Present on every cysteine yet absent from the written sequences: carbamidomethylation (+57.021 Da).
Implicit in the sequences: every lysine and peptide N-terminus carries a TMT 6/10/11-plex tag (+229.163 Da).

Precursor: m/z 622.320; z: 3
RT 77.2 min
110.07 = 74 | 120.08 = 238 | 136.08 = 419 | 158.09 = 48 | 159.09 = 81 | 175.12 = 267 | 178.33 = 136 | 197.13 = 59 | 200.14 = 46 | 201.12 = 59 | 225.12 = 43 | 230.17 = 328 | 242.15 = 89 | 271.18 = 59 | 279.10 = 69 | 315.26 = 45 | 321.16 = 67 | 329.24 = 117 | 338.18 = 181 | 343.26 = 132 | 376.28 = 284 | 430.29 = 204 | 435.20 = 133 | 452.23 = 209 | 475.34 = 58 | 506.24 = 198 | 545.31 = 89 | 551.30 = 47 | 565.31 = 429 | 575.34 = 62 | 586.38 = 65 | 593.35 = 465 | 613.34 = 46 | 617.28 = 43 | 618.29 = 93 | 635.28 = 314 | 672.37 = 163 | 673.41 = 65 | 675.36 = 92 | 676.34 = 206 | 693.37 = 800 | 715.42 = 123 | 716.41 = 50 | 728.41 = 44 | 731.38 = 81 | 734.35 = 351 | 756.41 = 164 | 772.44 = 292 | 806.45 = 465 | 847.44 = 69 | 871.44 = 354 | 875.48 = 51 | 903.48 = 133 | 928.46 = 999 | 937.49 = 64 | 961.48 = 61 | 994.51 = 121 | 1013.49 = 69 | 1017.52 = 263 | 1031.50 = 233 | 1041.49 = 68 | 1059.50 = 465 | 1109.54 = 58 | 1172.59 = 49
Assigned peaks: 928.46: b6+; 693.37: y5+; 593.35: b3+; 806.45: y6+; 1059.50: b7+; 565.31: y4+; 136.08: immonium Y; 871.44: b5+; 230.17: cleaved tag; 175.12: y1+; 1031.50: a7+; 452.23: y3+; 676.34: y5-NH3+; 430.29: b2+; 338.18: y2+; 756.41: b4+; 435.20: y3-NH3+; 343.26: b1+; 994.51: y8+; 242.15: int IQ; 279.10: int YD; 1041.49: b7-H2O+; 321.16: y2-NH3+; 937.49: y7+; 575.34: b3-H2O+; 1109.54: y9+; 1172.59: b8+; 158.09: y1-NH3+; 315.26: a1+; 728.41: a4+
Candidate sequences:
1. LSYYDGMIQLNYR (99%)
Molecular formula: C82[13C]4H130N19[15N]O24S | Intensity explained: 64% | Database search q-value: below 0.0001 | Source protein: Cation-independent mannose-6-phosphate receptor (IGF2R, P11717) | Protein's organism: Homo sapiens

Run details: The sample analysed here came from Homo sapiens. The sample: material: cultured cells. The peptides result from digestion with trypsin. How were the spectra acquired? On Orbitrap Fusion Lumos, using HCD.